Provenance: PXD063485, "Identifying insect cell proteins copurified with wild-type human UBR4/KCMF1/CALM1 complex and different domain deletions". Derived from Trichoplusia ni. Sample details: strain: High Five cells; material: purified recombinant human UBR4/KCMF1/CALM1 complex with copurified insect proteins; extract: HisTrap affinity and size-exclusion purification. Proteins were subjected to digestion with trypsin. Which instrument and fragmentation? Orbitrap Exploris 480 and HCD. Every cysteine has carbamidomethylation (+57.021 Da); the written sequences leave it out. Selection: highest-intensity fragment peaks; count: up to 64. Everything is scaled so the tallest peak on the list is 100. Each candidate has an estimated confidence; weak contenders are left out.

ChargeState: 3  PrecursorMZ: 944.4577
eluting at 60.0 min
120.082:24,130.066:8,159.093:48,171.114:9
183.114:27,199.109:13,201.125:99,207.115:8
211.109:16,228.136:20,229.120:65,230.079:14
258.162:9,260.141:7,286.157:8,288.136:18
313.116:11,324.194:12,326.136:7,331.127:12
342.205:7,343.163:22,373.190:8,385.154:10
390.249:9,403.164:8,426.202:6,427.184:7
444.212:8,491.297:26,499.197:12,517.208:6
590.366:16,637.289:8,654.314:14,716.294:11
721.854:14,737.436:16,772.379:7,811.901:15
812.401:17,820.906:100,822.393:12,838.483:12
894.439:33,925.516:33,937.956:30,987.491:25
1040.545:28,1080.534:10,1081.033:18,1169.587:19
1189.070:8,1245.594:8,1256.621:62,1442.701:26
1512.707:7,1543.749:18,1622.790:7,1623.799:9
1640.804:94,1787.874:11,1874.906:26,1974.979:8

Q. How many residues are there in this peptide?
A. It has 24 residues.

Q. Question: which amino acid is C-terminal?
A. K (lysine).

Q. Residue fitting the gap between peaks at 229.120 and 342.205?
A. The residue mass of leucine or isoleucine (L/I) is 113.084, which matches the gap of 113.085.

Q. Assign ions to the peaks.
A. 120.082 is imm(F), 159.093 is imm(W), 171.114 is int. PT-CO, 199.109 is int. PT, 201.125 is a2, 211.109 is b2-H2O, 228.136 is int. LN, 229.120 is b2, 230.079 is int. ND, 258.162 is int. WV-CO, 260.141 is int. TW-CO, 286.157 is int. WV, 288.136 is int. TW, 313.116 is int. NDT-H2O, 324.194 is b3-H2O, 331.127 is int. NDT, 342.205 is b3, 343.163 is int. LND, 373.190 is int. WVS, 385.154 is int. DTW-H2O, 390.249 is y3, 403.164 is int. DTW, 444.212 is int. LNDT, 491.297 is y4, 517.208 is int. NDTW, 590.366 is y5, 654.314 is b6-H2O, 716.294 is int. PTWSED, 721.854 is y12(2+), 737.436 is y6, 772.379 is y13(2+), 811.901 is y14-H2O(2+), 812.401 is y14-H2O(2+) 13C, 820.906 is y14(2+), 838.483 is y7, 894.439 is y15(2+), 925.516 is y8, 937.956 is y16(2+), 987.491 is y17(2+), 1040.545 is y9, 1080.534 is y18(2+), 1081.033 is y18(2+) 13C, 1169.587 is y10, 1245.594 is y21(2+), 1256.621 is y11, 1442.701 is y12, 1543.749 is y13, 1622.790 is y14-H2O, 1623.799 is y14-H2O 13C, 1640.804 is y14, 1787.874 is y15, 1874.906 is y16

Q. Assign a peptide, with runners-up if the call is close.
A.
#1 EVLNDTWVSFPTWSEDSTFVTSRK | 0.99

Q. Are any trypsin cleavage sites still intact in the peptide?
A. 1 left uncut: after R23.

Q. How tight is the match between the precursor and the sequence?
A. Expected m/z 944.4556; deviation +2.2 ppm.

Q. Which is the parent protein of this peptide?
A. Paired amphipathic helix protein Sin3b (LOC113504319, A0A7E5WQC9), residues 706 to 729 (shared; other genes: 1).

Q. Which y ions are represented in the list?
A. y3, y4, y5, y6, y7, y8, y9, y10, y11, y12, y13, y14, y15, y16, y17, y18 and y21.